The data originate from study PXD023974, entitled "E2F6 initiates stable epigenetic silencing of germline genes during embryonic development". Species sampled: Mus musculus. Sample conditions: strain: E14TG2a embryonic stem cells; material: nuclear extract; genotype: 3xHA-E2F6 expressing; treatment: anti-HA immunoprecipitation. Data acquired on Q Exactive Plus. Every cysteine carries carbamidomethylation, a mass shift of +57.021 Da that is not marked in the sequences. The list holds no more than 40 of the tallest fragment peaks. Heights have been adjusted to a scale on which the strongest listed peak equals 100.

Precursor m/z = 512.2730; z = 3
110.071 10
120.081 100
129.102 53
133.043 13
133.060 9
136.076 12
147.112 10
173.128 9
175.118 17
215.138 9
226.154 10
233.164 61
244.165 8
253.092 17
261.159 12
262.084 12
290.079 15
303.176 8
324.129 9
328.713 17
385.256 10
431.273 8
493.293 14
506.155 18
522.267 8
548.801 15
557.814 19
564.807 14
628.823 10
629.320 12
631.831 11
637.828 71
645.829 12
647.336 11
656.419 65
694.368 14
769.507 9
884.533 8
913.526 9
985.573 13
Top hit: FLCETDIPKKAGR, probability 99%
Modifications: only the fixed ones
Calculated mass: 1533.7973 Da
Precursor error: -0.1 ppm
Explained intensity: 72%
From protein: Proliferation marker protein Ki-67 (Mki67, E9PVX6)
Location: 547-559
Precursor neutral mass: 1533.797 Da
What each peak is:
mz,ion
175.118,y1
303.176,y3
431.273,y4
656.419,y6
328.713,y6^2
769.507,y7
385.256,y7^2
884.533,y8
985.573,y9
493.293,y9^2
557.814,y10^2
637.828,y11^2
694.368,y12^2
261.159,b2
548.801,y10-H2O^2
628.823,y11-H2O^2
629.320,y11-NH3^2
233.164,a2
226.154,internal-PK
262.084,internal-CE-CO
290.079,internal-CE
506.155,internal-CETD
120.081,Imm-F
133.043,Imm-C(cam)